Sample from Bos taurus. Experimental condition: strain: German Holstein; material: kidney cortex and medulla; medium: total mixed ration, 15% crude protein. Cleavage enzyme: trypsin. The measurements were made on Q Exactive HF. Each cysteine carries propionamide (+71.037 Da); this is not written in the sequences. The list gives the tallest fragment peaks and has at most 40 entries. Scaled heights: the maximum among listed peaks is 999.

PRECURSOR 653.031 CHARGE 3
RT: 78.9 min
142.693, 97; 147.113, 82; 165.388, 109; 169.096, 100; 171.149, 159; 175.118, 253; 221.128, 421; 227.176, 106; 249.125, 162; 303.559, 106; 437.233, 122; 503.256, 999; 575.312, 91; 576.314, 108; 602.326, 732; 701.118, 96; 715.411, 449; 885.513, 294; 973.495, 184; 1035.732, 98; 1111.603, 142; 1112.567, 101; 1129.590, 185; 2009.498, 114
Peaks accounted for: 503.256 is y4; 602.326 is y5; 715.411 is y6; 221.128 is a2; 885.513 is y8; 175.118 is y1; 1129.590 is b11; 973.495 is b9; 249.125 is b2; 227.176 is int IL; 1112.567 is b11-NH3; 169.096 is int PA; 575.312 is b5
Suggested sequence: TFVNITPAEVGILVGK[+27.9949]DR
Confidence: 90%
Monoisotopic mass: 1956.0680 Da
Explained intensity: 77%
Measured neutral mass: 1956.071 Da